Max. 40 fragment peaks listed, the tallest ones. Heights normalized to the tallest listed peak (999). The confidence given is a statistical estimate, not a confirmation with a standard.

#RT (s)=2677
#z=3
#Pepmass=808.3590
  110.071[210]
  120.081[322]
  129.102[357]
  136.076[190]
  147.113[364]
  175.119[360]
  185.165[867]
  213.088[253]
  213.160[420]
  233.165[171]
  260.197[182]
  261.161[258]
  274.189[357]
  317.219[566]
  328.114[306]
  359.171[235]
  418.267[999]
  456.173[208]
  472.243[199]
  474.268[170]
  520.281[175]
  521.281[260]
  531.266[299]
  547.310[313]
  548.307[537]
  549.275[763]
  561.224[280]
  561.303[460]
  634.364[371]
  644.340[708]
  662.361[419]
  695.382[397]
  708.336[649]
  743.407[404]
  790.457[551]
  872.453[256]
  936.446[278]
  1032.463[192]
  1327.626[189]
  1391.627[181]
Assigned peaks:
- 175.119: y1 +R
- 274.189: y2 +V
- 474.268: y4 +AE
- 561.303: y5 +S
- 708.336: y6 +M(+15.99)
- 936.446: y8 +EV
- 1391.627: y12
- 213.160: b2 +VI
- 472.243: b5 +SGD
- 1032.463: b10
- 644.340: y6-CH4SO
- 743.407: y7-CH4SO
- 872.453: y8-CH4SO
- 185.165: a2
- 328.114: internal DPD
- 359.171: internal PFN
- 456.173: internal PDDQ
- 120.081: immonium F
Peptide candidates:
1. VISGDPFNSDPDDQEVM(+15.99)SAEVR, 0.90
Precursor mass error: -1.8 ppm; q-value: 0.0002; Stretches of unproven order: V1-I2, S3-D5, P6-D10, P11-Q14, E15-V16, A19-E20

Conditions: Protease used: trypsin. The experiment used HCD for fragmentation.